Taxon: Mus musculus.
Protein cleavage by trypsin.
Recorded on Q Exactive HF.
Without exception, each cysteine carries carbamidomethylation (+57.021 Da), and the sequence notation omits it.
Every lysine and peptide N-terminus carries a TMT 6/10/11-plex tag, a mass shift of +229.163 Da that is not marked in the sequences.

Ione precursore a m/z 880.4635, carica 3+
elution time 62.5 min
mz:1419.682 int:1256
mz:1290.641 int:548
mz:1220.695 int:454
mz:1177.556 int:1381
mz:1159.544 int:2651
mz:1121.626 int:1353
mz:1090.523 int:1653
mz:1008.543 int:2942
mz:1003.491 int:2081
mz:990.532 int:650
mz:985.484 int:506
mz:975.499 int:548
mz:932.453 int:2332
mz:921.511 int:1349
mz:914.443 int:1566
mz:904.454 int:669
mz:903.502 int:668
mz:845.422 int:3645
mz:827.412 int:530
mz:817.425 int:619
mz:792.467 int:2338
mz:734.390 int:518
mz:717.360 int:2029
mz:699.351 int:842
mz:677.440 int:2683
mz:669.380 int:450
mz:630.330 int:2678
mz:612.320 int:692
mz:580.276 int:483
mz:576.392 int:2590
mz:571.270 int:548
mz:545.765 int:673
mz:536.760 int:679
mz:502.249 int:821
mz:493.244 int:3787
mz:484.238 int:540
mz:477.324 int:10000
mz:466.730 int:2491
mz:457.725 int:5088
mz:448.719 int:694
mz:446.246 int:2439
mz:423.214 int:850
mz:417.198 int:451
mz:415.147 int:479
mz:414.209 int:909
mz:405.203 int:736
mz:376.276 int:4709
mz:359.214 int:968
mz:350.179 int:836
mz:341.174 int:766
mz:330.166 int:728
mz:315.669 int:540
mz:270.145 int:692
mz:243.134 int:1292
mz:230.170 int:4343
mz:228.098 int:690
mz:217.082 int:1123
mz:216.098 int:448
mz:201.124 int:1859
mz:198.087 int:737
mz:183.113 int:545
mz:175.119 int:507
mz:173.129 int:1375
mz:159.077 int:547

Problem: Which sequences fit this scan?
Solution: ESPSSQSASSLEVLSEDTVTK
Reliability: 0.99
Lower-ranked matches: -

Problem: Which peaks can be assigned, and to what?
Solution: 376.276 -> y1; 477.324 -> y2; 576.392 -> y3; 677.440 -> y4; 792.467 -> y5; 921.511 -> y6; 1008.543 -> y7; 1121.626 -> y8; 1220.695 -> y9; 359.214 -> b1; 446.246 -> b2; 630.330 -> b4; 717.360 -> b5; 845.422 -> b6; 932.453 -> b7; 1003.491 -> b8; 1090.523 -> b9; 1177.556 -> b10; 1290.641 -> b11; 1419.682 -> b12; 903.502 -> y6-H2O; 990.532 -> y7-H2O; 612.320 -> b4-H2O; 699.351 -> b5-H2O; 827.412 -> b6-H2O; 914.443 -> b7-H2O; 985.484 -> b8-H2O; 1159.544 -> b10-H2O; 817.425 -> a6; 904.454 -> a7; 975.499 -> a8; 159.077 -> internal SA; 173.129 -> internal SL-CO; 183.113 -> internal SL-H2O; 198.087 -> internal SQ-H2O; 201.124 -> internal SL; 216.098 -> internal SQ; 217.082 -> internal SE; 243.134 -> internal LE; 330.166 -> internal SLE; 417.198 -> internal SSLE; 230.170 -> cleaved tag